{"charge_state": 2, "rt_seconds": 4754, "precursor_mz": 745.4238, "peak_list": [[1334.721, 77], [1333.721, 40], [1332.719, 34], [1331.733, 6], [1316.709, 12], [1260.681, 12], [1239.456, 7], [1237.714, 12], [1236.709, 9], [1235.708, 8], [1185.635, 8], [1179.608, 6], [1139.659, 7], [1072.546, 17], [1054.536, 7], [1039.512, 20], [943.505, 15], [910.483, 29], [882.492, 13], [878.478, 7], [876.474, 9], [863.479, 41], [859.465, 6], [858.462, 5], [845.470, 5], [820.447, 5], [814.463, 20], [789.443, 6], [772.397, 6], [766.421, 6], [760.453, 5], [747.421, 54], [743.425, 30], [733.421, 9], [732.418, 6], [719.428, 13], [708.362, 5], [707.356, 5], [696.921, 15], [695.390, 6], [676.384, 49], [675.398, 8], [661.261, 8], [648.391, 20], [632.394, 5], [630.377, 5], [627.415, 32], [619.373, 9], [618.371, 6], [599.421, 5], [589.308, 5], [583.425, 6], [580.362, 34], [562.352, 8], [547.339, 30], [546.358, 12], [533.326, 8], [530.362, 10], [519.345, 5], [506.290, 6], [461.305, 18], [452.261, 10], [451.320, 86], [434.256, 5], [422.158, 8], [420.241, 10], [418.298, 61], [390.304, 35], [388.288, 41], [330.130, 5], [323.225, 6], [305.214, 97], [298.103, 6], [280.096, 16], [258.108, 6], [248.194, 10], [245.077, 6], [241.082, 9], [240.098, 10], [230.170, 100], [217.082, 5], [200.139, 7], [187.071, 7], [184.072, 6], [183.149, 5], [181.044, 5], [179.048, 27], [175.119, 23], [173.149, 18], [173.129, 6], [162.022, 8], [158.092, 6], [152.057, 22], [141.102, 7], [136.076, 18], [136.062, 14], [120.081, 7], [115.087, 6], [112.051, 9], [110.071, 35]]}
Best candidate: [+304.2071]-LEEAYEK[+304.2071]
How sure: about even
Alternative assignments: [+304.2071]-IEEAYEK[+304.2071], about even
The sequence fits with Ile and with Leu.
Measured neutral mass: 1488.833 Da
Interpreted peaks, assuming the first:
m/z 305.214: whole tag
m/z 451.320: y1
m/z 418.298: b1
m/z 747.421: b4
m/z 676.384: b3
m/z 390.304: a1
m/z 580.362: y2
m/z 743.425: y3
m/z 547.339: b2
m/z 910.483: b5
m/z 814.463: y4
m/z 648.391: a3
m/z 136.076: Y immonium
m/z 1072.546: y6
m/z 943.505: y5
m/z 719.428: a4
m/z 882.492: a5
m/z 562.352: y2-H2O
m/z 1054.536: y6-H2O
m/z 519.345: a2
m/z 330.130: internal-EEA

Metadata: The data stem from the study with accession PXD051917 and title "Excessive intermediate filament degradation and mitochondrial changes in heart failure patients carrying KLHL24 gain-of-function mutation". The sample was sourced from Homo sapiens. Protein digestion was performed with trypsin. Spectra were recorded on Orbitrap Exploris 480 using HCD fragmentation.